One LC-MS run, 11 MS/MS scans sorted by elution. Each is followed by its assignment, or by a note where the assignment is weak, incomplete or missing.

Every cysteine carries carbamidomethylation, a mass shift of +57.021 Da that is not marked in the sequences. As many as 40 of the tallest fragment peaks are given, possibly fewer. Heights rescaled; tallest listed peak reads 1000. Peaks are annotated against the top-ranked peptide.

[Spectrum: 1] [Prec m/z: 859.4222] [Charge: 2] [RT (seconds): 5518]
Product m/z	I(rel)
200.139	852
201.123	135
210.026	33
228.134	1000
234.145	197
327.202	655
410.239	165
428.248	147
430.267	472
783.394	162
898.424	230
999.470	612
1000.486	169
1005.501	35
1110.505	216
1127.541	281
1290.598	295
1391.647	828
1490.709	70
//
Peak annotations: 234.145 -> y2 +SK | 430.267 -> y4 +PV | 783.394 -> y8 | 898.424 -> y9 +D | 999.470 -> y10 +T | 1127.541 -> y11 +Q | 1290.598 -> y12 +Y | 1391.647 -> y13 +T | 1490.709 -> y14 +V | 228.134 -> b2 +NL | 327.202 -> b3 +V | 428.248 -> b4 +T | 1110.505 -> y11-NH3 | 410.239 -> b4-H2O | 200.139 -> a2 | 201.123 -> internal VT
Call: NLVTYQTDAN(-nh3)GQPVSK
ID confidence: 55%
Also possible: NLVTYQTDANGQ(-nh3)PVSK 20%; none of these 25%
The doubt is over which residue is modified.

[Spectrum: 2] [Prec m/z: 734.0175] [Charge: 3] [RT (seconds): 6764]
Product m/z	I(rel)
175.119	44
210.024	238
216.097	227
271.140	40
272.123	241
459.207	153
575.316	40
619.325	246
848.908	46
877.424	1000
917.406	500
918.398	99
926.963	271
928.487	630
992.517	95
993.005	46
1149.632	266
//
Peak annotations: 175.119 -> y1 +R | 1149.632 -> y10 | 575.316 -> y10++ | 848.908 -> y15++ | 877.424 -> y16++ +G | 926.963 -> y17++ +V | 216.097 -> b3 +GAS
Call: GASMVGGCCGIGPEHIAELKR at M+1
ID confidence: 90%
Elemental formula: C90H151N29O29S3
Source protein: Homocysteine S-methyltransferase family protein (PP_0658, Q88Q40)

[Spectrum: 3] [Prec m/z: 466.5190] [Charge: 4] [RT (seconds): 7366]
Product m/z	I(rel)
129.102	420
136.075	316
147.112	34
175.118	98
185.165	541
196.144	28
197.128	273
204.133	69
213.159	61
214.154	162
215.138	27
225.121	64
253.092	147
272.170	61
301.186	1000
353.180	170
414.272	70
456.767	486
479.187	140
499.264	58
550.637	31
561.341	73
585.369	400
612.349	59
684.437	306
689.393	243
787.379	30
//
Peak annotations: 175.118 -> y1 +R | 272.170 -> y2 +P | 585.369 -> y5 +SII | 684.437 -> y6 +V | 550.637 -> y14+++ | 213.159 -> b2 +LV | 185.165 -> a2 | 479.187 -> internal PEHD | 136.075 -> imm Y
Call: LVPEHDPVYKVSIIPR at M+1
ID confidence: 60%
Also possible: IVPEHDPVYKVSIIPR at M+1 25%; none of these 15%
Mass alone cannot separate the I and L versions.

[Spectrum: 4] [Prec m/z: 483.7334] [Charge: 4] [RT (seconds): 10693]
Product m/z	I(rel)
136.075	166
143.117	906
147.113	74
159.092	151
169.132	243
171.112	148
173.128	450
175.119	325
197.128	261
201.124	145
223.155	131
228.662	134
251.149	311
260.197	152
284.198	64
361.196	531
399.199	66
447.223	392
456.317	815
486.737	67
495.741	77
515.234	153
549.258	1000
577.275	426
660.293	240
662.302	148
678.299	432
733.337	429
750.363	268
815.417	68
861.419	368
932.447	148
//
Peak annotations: 175.119 -> y1 +R | 361.196 -> y2 +W | 549.258 -> y4 +GM | 678.299 -> y5 +E | 515.234 -> b4 | 662.302 -> b5 +F | 733.337 -> b6 +A | 495.741 -> b8++ +KE | 577.275 -> b9++ +Y | 660.293 -> y5-H2O | 486.737 -> b8-H2O++ | 136.075 -> imm Y | 159.092 -> imm W
Call: RDWGFAKEYVEGMWR at M+2
ID confidence: 99%
Elemental formula: C89H124N24O23S
Source protein: GDP-mannose 4,6-dehydratase (gmd, Q88LX8)

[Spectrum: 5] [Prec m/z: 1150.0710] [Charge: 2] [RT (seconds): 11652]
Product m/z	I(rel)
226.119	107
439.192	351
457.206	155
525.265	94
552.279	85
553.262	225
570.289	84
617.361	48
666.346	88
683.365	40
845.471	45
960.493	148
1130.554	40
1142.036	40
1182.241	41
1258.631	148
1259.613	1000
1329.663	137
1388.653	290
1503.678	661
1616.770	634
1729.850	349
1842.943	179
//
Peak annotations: 617.361 -> y5 | 845.471 -> y7 +LD | 960.493 -> y8 +D | 1259.613 -> y11 +PSN(deam) | 1388.653 -> y12 +E | 1503.678 -> y13 +D | 1616.770 -> y14 +L | 1729.850 -> y15 +L | 1842.943 -> y16 +L | 457.206 -> b5 | 570.289 -> b6 +L | 683.365 -> b7 +L | 439.192 -> b5-H2O | 552.279 -> b6-H2O | 553.262 -> b6-NH3 | 666.346 -> b7-NH3
Call: EGGNVLLLDEPSN(deam)DLDVETLR
ID confidence: 90%
Elemental formula: C97H159N25O39
Source protein: Energy-dependent translational throttle protein EttA (ettA, Q88Q24)

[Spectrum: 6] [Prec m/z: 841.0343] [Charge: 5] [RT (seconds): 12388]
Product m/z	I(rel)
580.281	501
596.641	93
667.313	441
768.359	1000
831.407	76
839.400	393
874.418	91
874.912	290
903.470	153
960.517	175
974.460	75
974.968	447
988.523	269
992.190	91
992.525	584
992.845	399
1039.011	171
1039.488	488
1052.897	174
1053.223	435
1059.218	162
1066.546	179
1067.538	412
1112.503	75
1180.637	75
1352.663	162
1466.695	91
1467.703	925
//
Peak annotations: 580.281 -> y6 | 667.313 -> y7 +S | 768.359 -> y8 +T | 839.400 -> y9 +A | 1112.503 -> y11 +SW | 1467.703 -> y15 | 903.470 -> b17++ | 992.190 -> b28+++ | 992.525 -> b28+++ 13C
Call: KTVVDGIAHIHASFNNTIVTITDRQGNALSWATSGGSGFR at M+2
ID confidence: 55%
Also possible: none of these 45%

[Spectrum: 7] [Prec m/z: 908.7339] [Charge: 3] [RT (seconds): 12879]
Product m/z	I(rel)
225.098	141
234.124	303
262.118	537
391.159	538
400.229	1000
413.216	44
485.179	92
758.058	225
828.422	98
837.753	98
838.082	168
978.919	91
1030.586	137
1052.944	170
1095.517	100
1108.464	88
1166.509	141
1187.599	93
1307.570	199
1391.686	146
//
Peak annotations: 400.229 -> y3 +PQR | 1307.570 -> y11 | 978.919 -> y16++ | 262.118 -> b2 +NF | 391.159 -> b3 +E | 234.124 -> a2
Call: NFEVQFFNLCDPDHWAEGDPQR at M+3
ID confidence: 70%
Also possible: NFEVQFFN(deam)LCDPDHWAEGDPQR at M+2 15%
Deamidation and a 13C precursor both add about 1 Da.
Source protein: histidine kinase (PP_4695, Q88DX3)

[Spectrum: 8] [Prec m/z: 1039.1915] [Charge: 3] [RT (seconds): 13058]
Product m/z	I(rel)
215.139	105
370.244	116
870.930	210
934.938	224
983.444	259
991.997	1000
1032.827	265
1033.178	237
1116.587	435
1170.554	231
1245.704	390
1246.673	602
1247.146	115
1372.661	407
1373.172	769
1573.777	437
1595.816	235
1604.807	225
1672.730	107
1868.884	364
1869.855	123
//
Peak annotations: 1672.730 -> y14 | 1868.884 -> y16 +PV | 934.938 -> y16++ | 1372.661 -> y24++ | 370.244 -> b3 +KIQ | 1245.704 -> b11 | 1373.172 -> y24++ 13C
Call: KIQPQVYAGLFPVSSDDFEDFRDALQK at M+2
ID confidence: 60%
Also possible: none of these 40%

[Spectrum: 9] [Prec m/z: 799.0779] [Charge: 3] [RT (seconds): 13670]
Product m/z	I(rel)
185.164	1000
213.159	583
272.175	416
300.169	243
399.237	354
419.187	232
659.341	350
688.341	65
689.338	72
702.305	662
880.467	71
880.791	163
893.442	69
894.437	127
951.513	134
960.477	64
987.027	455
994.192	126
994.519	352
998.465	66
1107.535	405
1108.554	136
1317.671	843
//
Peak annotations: 960.477 -> y8 | 1107.535 -> y9 +F | 1317.671 -> y11 +PI | 659.341 -> y11++ | 213.159 -> b2 +VI | 399.237 -> b3 +W | 185.164 -> a2 | 272.175 -> internal IW-CO | 300.169 -> internal IW
Call: VIWLEASYNPIFDAHDVLYK at M+2
ID confidence: 60%
Also possible: VIWLEASYNPLFDAHDVLYK at M+2 25%
Mass alone cannot separate the I and L versions.

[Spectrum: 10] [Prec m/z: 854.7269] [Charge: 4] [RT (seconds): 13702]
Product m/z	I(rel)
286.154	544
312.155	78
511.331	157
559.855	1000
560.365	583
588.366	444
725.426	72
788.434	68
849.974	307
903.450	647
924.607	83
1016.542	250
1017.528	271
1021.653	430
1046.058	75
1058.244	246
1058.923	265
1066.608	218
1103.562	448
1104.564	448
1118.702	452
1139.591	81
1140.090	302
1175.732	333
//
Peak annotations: 924.607 -> y8 | 1021.653 -> y9 +P | 511.331 -> y9++ | 1118.702 -> y10 +P | 559.855 -> y10++ | 1175.732 -> y11 +G | 588.366 -> y11++ | 1058.244 -> y30+++ | 312.155 -> b3-NH3 | 788.434 -> b15-NH3++ | 1046.058 -> b20-NH3++ | 1139.591 -> b22-H2O++ | 1140.090 -> b22-NH3++ | 849.974 -> p-NH3++++
Call: QLSAEGILSLRPDVLVGTEEMGPPPVLAQIRK at M+2
ID confidence: 60%
Also possible: none of these 40%

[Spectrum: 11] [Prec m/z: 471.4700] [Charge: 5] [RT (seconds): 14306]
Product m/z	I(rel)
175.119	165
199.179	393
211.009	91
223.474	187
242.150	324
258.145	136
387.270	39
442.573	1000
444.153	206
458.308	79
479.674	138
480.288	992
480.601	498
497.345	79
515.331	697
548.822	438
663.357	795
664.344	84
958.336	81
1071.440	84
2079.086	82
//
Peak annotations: 175.119 -> y1 +R | 480.288 -> y8++ | 548.822 -> y9++ +H | 663.357 -> y12++ +GGD | 442.573 -> y12+++ | 242.150 -> internal LQ
Call: ALLQVFELLGGDHPLVGVYRR at M+1
ID confidence: 60%
Also possible: none of these 40%

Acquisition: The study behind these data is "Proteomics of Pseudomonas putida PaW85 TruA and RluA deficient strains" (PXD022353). Sample organism: Pseudomonas putida KT2440. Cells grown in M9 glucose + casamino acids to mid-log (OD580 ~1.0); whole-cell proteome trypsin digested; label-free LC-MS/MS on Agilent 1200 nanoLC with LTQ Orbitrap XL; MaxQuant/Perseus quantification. Conditions of this sample: strain: PaW85 (KT2440 isogenic); material: whole cells; genotype: rluA deletion; medium: M9 glucose + casamino acids; time: mid-log phase. The proteins underwent trypsin digestion. The instrument used was LTQ Orbitrap XL.